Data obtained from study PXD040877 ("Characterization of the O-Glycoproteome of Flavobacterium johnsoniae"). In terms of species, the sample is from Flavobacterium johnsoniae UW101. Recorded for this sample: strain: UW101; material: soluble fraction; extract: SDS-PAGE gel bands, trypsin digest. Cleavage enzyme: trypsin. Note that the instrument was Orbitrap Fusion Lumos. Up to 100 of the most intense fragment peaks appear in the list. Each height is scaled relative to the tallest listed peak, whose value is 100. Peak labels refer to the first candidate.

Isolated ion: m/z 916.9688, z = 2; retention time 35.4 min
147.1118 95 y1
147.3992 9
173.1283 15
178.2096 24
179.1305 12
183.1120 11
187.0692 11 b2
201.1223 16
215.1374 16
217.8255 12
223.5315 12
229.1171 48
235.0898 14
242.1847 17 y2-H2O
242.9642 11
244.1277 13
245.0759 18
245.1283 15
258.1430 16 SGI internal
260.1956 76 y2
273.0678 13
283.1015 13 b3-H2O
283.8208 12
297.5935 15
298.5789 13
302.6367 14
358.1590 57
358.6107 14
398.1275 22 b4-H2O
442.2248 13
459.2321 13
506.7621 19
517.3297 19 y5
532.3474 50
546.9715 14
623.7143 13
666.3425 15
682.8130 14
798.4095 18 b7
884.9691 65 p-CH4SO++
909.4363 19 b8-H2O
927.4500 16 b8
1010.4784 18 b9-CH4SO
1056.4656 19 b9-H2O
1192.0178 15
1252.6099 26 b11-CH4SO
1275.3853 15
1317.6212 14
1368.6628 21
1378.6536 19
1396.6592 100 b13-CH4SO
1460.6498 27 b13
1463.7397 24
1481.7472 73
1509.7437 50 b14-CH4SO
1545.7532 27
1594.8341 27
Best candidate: EGNDLLREM[Oxidation]LESGIIK (confidence 90%)
Error: -6.5 ppm
Intensity explained: 45%
Bond coverage: 7 of 15
Source protein: ATP synthase subunit beta (atpD, A5FLS1)
Residues: 193-208
Protein's organism: Flavobacterium johnsoniae
Precursor neutral mass: 1831.923 Da